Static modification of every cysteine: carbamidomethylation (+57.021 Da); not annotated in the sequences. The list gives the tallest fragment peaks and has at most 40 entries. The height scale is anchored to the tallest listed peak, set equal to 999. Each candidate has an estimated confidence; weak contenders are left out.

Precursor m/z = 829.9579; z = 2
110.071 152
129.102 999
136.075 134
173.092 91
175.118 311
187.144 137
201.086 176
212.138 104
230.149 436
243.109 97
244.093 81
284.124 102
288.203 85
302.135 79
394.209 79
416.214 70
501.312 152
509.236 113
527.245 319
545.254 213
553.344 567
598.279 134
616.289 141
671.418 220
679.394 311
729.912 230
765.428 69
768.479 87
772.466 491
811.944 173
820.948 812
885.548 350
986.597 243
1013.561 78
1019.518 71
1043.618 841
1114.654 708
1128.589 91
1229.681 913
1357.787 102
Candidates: {"Q(deam)ATKDAGTITGLNVLR": 0.99}
Modifications: deamidation on Q1; Molecular formula: C70H123N21O25; Monoisotopic mass: 1657.8999 Da; Precursor mass error: +0.8 ppm; Bonds covered: 13 of 15; Organism: Homo sapiens; Neutral mass: 1657.901 Da
Assigned peaks:
110.071 152 ?
129.102 999 ?
136.075 134 ?
173.092 91 a2
175.118 311 y1
187.144 137 ?
201.086 176 b2
212.138 104 internal TK-H2O
230.149 436 internal TK
243.109 97 ?
244.093 81 internal DAG
284.124 102 b3-H2O
288.203 85 y2
302.135 79 b3
394.209 79 ?
416.214 70 internal ATKD
501.312 152 y4
509.236 113 ?
527.245 319 b5-H2O
545.254 213 b5
553.344 567 ?
598.279 134 b6-H2O
616.289 141 b6
671.418 220 y6
679.394 311 y13^2+
729.912 230 y14^2+
765.428 69 y15^2+
768.479 87 ?
772.466 491 y7
811.944 173 ?
820.948 812 parent-H2O^2+
885.548 350 y8
986.597 243 y9
1013.561 78 ?
1019.518 71 ?
1043.618 841 y10
1114.654 708 y11
1128.589 91 ?
1229.681 913 y12
1357.787 102 y13

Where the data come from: The sample was prepared from Homo sapiens. Experimental condition: material: ejaculated spermatozoa. Cleavage enzyme: trypsin. The spectra were recorded with HCD fragmentation.